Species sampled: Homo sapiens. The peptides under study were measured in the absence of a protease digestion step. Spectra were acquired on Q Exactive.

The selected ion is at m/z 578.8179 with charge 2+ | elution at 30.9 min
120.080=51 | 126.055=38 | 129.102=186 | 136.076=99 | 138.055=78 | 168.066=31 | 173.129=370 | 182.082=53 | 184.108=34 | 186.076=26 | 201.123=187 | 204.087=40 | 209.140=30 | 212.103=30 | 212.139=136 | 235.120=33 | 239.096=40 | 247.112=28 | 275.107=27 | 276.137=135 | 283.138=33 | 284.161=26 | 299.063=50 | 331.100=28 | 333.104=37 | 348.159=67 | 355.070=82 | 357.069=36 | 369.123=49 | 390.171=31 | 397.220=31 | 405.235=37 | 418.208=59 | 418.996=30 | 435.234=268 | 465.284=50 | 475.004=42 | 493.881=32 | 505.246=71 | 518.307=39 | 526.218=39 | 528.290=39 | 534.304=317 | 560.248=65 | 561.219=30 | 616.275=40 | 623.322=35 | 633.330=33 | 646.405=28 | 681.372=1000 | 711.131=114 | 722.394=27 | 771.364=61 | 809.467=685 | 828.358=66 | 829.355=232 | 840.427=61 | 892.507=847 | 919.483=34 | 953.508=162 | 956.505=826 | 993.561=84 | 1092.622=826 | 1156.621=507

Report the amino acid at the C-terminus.
Tyrosine [Y].

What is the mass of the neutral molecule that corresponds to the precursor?
Evaluating 2 × (m/z − 1.00728) gives 1155.621 Da.

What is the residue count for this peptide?
The peptide is 9 residues long.

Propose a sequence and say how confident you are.
TVM[Oxidation]KFVPRY
How sure: 0.99
Competing matches: none found

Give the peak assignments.
120.080	F immonium
136.076	Y immonium
173.129	a2
182.082	y1
201.123	b2
247.112	internal-VM[Oxidation]
276.137	internal-M[Oxidation]K
284.161	b3-CH4SO
348.159	b3
405.235	y6++
418.208	y3-NH3
435.234	y3
528.290	y8++
534.304	y4
623.322	b5
681.372	y5
722.394	b6
809.467	y6
892.507	y7-CH4SO
956.505	y7
1156.621	precursor

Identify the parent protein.
Adipocyte plasma membrane-associated protein (APMAP, Q9HDC9), residues 353 to 361.

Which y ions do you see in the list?
y1, y3, y4, y5, y6, y7 and y8.

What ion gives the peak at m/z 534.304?
The signal at m/z 534.304 corresponds to y4, namely the last 4 residues (VPRY), charge 1+.